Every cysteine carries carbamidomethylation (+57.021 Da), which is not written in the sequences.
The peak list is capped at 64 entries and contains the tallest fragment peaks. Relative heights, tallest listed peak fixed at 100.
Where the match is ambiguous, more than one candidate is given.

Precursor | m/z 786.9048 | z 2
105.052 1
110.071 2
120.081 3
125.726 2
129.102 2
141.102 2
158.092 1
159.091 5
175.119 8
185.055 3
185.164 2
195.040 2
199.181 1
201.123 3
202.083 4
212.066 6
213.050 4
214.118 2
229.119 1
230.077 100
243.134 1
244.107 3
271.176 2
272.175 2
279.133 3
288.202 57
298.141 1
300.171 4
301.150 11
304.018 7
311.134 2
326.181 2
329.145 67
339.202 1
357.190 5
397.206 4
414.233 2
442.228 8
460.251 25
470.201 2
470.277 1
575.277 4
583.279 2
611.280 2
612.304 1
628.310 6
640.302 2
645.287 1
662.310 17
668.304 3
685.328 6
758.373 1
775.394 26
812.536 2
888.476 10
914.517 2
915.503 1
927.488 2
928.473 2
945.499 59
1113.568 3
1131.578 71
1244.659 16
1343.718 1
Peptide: DNVIWGILSDGDLR
Confidence: secure
Monoisotopic mass: 1571.7944 Da | Backbone bonds with an ion: 11 of 13 | From protein: Arabinose 5-phosphate isomerase (kdsD, A0AAI8QHB8) | Species: Helicobacter cinaedi | Stretches of unproven order: D1-N2, G11-D12
Labelled peaks: y1-17 (158.092); Imm-W (159.091); y1 (175.119); int(LS) (201.123); a2 (202.083); b2-18 (212.066); b2-17 (213.050); int(NV) (214.118); int(DL) (229.119); b2 (230.077); int(WG) (244.107); y2-17 (271.176); int(IW-28) (272.175); y2 (288.202); int(IW) (300.171); a3 (301.150); b3-18 (311.134); b3 (329.145); int(IWG) (357.190); a4 (414.233); b4 (442.228); y4 (460.251); int(IWGI) (470.277); y5 (575.277); b5-17 (611.280); b5 (628.310); y6-17 (645.287); y6 (662.310); b6-17 (668.304); b6 (685.328); y7-17 (758.373); y7 (775.394); y8 (888.476); y9-18 (927.488); y9-17 (928.473); y9 (945.499); y10 (1131.578); y11 (1244.659); y12 (1343.718)

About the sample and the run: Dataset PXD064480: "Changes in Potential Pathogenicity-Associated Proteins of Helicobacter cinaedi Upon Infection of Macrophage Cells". The sample was prepared from Helicobacter cinaedi CCUG 18818 = ATCC BAA-847. The sample: strain: ATCC BAA-847. Proteins were cut into peptides with trypsin. Acquired on Q Exactive HF.